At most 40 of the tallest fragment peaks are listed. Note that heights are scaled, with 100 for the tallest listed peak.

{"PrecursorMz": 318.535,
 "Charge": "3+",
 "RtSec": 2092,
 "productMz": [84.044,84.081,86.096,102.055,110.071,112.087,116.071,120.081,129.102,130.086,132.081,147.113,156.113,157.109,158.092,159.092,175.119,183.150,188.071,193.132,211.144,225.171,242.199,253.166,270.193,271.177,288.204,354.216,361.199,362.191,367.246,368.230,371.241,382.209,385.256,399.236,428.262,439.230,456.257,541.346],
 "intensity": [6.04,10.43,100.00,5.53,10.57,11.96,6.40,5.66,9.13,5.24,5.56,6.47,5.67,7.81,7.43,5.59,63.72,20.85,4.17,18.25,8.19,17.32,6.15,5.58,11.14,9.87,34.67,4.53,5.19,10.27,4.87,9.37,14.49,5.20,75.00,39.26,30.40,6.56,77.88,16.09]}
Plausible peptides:
1. RLEGLPLR (prob. 0.99)
Calculated monoisotopic mass: 952.5818 Da | Explained intensity: 82% | Cleavages seen: 6 of 7 | Taxon: Toxoplasma gondii | Measured neutral mass: 952.583 Da | Stretches of unproven order: R1-L2
Peak identities: 175.12 = y1, 288.20 = y2, 385.26 = y3, 193.13 = y3²⁺, 270.19 = b2, 399.24 = b3, 456.26 = b4, 157.11 = y1-H2O, 158.09 = y1-NH3, 271.18 = y2-NH3, 367.25 = y3-H2O, 368.23 = y3-NH3, 253.17 = b2-NH3, 382.21 = b3-NH3, 439.23 = b4-NH3, 242.20 = a2, 371.24 = a3, 428.26 = a4, 183.15 = LP-CO internal, 211.14 = LP internal, 84.04 = Imm-E-H2O, 86.10 = Imm-L/I, 102.06 = Imm-E, 112.09 = Imm-R-NH3

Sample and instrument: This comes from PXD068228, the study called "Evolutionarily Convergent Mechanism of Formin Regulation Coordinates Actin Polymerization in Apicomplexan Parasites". The biological source of the sample is Toxoplasma gondii ME49. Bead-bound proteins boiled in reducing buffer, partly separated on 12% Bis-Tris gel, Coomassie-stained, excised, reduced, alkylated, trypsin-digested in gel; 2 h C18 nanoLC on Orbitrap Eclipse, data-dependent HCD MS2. Proteins were cut into peptides with trypsin. The spectra were recorded on Orbitrap Eclipse.